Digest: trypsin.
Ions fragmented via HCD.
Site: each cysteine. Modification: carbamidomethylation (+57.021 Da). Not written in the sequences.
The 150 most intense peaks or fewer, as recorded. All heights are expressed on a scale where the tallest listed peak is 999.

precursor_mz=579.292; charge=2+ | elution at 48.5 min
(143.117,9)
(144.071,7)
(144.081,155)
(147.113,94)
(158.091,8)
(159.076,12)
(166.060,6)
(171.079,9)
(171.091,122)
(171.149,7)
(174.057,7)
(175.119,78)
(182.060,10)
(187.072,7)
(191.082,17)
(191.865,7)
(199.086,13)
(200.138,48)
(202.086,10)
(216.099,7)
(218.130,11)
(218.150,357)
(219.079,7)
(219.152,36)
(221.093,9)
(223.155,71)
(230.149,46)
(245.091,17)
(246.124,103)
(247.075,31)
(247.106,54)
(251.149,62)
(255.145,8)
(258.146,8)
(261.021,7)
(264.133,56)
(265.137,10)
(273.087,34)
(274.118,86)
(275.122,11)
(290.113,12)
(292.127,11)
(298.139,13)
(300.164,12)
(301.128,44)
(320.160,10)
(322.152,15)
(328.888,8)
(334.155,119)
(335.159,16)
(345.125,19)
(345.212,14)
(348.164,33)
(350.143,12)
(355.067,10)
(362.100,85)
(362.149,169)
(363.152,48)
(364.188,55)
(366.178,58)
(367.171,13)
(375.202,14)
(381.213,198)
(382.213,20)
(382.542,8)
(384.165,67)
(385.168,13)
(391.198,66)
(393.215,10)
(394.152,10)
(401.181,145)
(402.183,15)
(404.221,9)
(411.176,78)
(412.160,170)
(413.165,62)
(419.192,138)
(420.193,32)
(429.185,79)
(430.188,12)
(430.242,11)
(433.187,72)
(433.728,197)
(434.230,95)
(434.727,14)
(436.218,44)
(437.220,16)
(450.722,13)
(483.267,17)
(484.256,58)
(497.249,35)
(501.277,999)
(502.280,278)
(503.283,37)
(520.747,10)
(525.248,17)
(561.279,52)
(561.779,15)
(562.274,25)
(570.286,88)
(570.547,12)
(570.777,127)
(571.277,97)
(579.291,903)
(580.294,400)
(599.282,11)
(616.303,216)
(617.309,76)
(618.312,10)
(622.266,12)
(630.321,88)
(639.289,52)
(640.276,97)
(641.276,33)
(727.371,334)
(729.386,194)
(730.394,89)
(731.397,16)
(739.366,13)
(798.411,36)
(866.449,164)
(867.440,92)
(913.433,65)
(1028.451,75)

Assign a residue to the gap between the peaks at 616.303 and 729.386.
Between the peaks lies a gap of 113.083, matching leucine or isoleucine (L/I), for which the residue mass is 113.084.

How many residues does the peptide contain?
A total of 10 residues.

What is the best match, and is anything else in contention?
QYHIDPSAAR
Confidence: very high, 99%

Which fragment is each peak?
| m/z | ion |
|---|---|
| 158.091 | y1-NH3 |
| 159.076 | internal SA |
| 175.119 | y1 |
| 223.155 | internal HI-CO |
| 251.149 | internal HI |
| 264.133 | a2 |
| 265.137 | a2 isotope |
| 274.118 | b2-H2O |
| 275.122 | b2-H2O isotope |
| 292.127 | b2 |
| 300.164 | y3-NH3 |
| 301.128 | internal YH |
| 366.178 | internal HID |
| 404.221 | y4 |
| 411.176 | b3-H2O |
| 412.160 | b3-NH3 |
| 413.165 | b3-NH3 isotope |
| 429.185 | b3 |
| 430.188 | b3 isotope |
| 433.728 | y8^2+ |
| 434.230 | y8^2+ isotope |
| 434.727 | y8^2+ 2nd isotope |
| 483.267 | y5-H2O |
| 484.256 | y5-NH3 |
| 501.277 | y5 |
| 502.280 | y5 isotope |
| 503.283 | y5 2nd isotope |
| 525.248 | b4-NH3 |
| 570.286 | p-H2O^2+ |
| 570.777 | p-NH3^2+ |
| 571.277 | p-NH3^2+ isotope |
| 579.291 | p^2+ |
| 599.282 | y6-NH3 |
| 616.303 | y6 |
| 617.309 | y6 isotope |
| 618.312 | y6 2nd isotope |
| 639.289 | b5-H2O |
| 640.276 | b5-NH3 |
| 641.276 | b5-NH3 isotope |
| 729.386 | y7 |
| 730.394 | y7 isotope |
| 731.397 | y7 2nd isotope |
| 866.449 | y8 |
Probably mixed in: MDDAPEASAPR/2 at m/z 580.26, with b2 247.075, b3 362.100, y4 430.242, y6 630.321, y7 727.371, y8 798.411, y9 913.433